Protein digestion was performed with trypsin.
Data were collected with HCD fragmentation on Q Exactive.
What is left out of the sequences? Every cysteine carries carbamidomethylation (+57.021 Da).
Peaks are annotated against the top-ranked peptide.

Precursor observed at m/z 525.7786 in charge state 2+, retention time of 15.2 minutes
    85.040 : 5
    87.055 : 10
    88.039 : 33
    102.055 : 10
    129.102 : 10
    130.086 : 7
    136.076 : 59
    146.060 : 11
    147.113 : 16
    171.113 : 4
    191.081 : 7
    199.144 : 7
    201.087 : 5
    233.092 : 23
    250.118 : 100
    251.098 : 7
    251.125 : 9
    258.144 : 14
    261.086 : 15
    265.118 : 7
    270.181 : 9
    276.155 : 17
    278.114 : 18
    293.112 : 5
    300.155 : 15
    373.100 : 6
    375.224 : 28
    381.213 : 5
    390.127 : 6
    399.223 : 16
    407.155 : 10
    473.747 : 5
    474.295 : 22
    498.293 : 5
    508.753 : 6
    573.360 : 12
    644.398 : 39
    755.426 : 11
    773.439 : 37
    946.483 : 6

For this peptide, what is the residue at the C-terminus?
Lysine, K.

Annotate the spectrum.
87.055 -> a(1), 102.055 -> imm. E, 129.102 -> y(1)-H2O, 130.086 -> y(1)-NH3, 136.076 -> imm. Y, 147.113 -> y(1), 171.113 -> int(AV), 199.144 -> int(VV), 201.087 -> int(EA), 250.118 -> a(2), 258.144 -> y(2)-H2O, 261.086 -> b(2)-NH3, 265.118 -> int(YE-CO), 270.181 -> int(AVV), 276.155 -> y(2), 278.114 -> b(2), 293.112 -> int(YE), 300.155 -> int(EAV), 375.224 -> y(3), 390.127 -> b(3)-NH3, 399.223 -> int(EAVV), 407.155 -> b(3), 474.295 -> y(4), 573.360 -> y(5), 644.398 -> y(6), 755.426 -> y(7)-H2O, 773.439 -> y(7)

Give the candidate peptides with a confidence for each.
NYEAVVVEK (very high)

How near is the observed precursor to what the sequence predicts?
From the calculated m/z, 525.7769, an error of +3.2 ppm follows.

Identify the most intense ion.
m/z 250.118 is labelled a(2), which refers to the first 2 residues (NY), charge 1+, minus CO.

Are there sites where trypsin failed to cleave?
No missed sites.